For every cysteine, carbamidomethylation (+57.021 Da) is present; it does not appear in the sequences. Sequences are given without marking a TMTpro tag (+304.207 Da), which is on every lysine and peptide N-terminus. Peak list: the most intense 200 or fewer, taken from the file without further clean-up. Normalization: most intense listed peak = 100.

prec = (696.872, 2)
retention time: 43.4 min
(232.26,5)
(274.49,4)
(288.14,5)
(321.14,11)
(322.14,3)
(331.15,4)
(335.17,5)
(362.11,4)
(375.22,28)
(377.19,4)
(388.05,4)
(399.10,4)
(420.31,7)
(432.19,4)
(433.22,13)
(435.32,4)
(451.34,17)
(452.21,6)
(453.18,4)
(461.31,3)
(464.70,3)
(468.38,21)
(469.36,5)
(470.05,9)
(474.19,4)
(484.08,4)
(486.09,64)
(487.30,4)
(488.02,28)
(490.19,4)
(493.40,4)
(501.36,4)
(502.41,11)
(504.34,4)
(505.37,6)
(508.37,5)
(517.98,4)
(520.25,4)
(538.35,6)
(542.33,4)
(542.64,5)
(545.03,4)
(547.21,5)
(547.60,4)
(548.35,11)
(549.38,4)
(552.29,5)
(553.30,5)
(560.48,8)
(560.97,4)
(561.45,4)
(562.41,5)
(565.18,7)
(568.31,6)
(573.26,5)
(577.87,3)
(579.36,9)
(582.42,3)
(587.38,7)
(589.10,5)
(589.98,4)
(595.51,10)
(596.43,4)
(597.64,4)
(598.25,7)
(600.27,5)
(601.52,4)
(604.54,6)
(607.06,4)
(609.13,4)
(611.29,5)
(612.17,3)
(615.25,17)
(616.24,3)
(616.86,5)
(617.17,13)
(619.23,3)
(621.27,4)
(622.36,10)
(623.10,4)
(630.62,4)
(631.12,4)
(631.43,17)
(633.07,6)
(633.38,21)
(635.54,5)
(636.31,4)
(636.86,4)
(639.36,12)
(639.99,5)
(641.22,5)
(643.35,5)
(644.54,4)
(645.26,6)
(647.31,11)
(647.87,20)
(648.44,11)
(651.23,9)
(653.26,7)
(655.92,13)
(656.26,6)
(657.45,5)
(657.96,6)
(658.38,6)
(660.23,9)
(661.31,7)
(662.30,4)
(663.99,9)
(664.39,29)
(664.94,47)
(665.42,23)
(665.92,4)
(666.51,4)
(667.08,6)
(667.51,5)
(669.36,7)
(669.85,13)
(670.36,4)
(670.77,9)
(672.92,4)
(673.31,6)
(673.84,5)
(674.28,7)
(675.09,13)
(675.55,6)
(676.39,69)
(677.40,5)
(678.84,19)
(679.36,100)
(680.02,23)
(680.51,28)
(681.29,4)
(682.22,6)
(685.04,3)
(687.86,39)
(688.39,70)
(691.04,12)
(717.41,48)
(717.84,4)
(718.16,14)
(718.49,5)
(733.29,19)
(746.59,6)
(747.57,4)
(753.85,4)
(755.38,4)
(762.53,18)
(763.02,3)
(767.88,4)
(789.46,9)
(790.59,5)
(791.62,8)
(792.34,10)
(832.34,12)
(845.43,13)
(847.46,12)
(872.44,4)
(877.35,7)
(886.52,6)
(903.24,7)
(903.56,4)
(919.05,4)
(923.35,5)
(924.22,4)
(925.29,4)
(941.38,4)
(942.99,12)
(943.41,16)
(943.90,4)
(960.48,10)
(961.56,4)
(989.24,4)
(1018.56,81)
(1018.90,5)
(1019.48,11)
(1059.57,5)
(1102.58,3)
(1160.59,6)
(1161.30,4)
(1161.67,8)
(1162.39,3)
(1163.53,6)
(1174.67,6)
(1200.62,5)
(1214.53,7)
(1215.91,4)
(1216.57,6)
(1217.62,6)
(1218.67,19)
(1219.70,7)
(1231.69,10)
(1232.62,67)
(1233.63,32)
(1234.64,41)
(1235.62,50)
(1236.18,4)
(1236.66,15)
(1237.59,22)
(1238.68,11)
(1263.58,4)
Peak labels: 375.22 is y3; 717.41 is y6; 832.34 is y7; 960.48 is y8; 433.22 is b1; 676.39 is b3; 789.46 is b4; 903.56 is b5; 1018.56 is b6; 1218.67 is b8; 658.38 is b3-H2O; 886.52 is b5-NH3; 1102.58 is b7-NH3; 1200.62 is b8-H2O; 648.44 is a3; 687.86 is parent-H2O²⁺; 677.40 is b3 isotope; 790.59 is b4 isotope; 961.56 is y8 isotope; 1219.70 is b8 isotope
Top candidate: QQDINDTVR
Chance of being right: 99%
Mods: only the fixed ones; Explained intensity: 18%; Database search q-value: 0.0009; Protein match: Transcription termination factor 4, mitochondrial (MTERF4, Q7Z6M4)

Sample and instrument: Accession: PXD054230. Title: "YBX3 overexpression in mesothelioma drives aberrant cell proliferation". This one is from Homo sapiens. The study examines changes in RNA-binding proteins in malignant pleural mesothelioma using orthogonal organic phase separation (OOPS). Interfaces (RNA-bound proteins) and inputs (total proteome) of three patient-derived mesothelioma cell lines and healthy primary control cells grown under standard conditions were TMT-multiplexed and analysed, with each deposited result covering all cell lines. Enzyme used for proteolysis: trypsin. Fragmentation: CID; instrument: Orbitrap Fusion Lumos. Fragment tolerance: 0.5 m/z.